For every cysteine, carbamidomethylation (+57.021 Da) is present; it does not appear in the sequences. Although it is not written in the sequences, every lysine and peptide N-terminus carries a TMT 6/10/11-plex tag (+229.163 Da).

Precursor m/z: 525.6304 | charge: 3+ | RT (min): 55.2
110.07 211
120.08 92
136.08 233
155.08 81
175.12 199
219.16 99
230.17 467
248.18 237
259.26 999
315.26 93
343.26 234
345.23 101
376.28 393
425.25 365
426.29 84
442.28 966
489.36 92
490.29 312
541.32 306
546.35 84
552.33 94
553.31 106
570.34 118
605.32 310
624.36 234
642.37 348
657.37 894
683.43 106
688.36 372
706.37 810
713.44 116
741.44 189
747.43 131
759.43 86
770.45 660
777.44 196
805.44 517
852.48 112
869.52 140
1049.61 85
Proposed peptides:
1. LM(ox)N(deam)TVLSQPGIR (confidence 0.99)
Intensity explained: 70%
Backbone bonds with an ion: 10 of 11
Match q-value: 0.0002
Source protein: Uncharacterized protein YqgO (yqgO, P54492)
Precursor neutral mass: 1573.869 Da
Peak assignments: 442.28 -> y4, 657.37 -> y6, 706.37 -> b4, 770.45 -> y7, 805.44 -> b5, 230.17 -> tag ion, 688.36 -> b4-H2O, 425.25 -> y4-NH3, 642.37 -> b4-CH4SO, 490.29 -> b2, 605.32 -> b3, 541.32 -> b3-CH4SO, 343.26 -> b1, 175.12 -> y1, 777.44 -> a5, 741.44 -> b5-CH4SO, 869.52 -> y8, 570.34 -> y5, 553.31 -> y5-NH3, 345.23 -> y3, 315.26 -> a1, 426.29 -> b2-CH4SO, 155.08 -> internal-PG

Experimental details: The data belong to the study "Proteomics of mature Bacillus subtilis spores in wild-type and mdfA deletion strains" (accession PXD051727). The sample under study is from Bacillus subtilis PY79. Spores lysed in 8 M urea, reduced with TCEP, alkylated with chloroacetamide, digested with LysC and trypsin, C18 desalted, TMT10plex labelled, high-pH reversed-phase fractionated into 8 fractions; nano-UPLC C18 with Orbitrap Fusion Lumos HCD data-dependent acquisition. Sample conditions: strain: PY79; material: mature spores; extract: high pH reversed-phase peptide fraction; fraction: 4. Digestion of the proteins employed trypsin.